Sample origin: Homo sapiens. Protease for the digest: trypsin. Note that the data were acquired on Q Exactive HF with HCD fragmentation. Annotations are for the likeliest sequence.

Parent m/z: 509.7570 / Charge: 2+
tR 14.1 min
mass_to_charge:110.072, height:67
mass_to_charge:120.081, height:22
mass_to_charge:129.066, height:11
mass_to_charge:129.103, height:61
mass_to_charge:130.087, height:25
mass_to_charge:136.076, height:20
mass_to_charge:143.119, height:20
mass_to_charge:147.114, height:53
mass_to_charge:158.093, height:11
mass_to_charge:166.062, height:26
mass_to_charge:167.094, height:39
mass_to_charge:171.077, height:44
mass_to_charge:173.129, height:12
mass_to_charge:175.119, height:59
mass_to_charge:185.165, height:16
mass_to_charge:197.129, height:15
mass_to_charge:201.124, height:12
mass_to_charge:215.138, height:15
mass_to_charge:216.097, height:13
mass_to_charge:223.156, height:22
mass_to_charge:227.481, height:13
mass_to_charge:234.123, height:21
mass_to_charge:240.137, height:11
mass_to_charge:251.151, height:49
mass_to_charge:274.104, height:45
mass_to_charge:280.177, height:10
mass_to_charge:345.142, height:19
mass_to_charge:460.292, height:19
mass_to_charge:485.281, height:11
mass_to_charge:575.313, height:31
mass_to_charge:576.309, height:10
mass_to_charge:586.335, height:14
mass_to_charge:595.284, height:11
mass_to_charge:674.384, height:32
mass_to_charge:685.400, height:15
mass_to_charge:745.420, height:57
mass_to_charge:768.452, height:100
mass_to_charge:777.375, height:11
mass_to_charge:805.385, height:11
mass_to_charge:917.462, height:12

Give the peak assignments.
175.119	y1 +R
460.292	y4 +SVV
575.313	y5 +D
674.384	y6 +V
745.420	y7 +A
917.462	y8 +D[+57.0215]
274.104	b2 +TD[+57.0215]
345.142	b3 +A
158.093	y1-NH3

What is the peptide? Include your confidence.
TD[+57.0215]AVDSVVR
Match confidence: 0.85
Alternative assignments: another sequence or form - 0.15

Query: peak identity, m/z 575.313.
m/z 575.313 is labelled y5, which refers to the last 5 residues (DSVVR), charge 1+.

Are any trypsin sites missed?
Count: 0.

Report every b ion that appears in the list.
b2 and b3.

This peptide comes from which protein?
Staphylococcal nuclease domain-containing protein 1 (SND1, Q7KZF4), residues 811 to 819.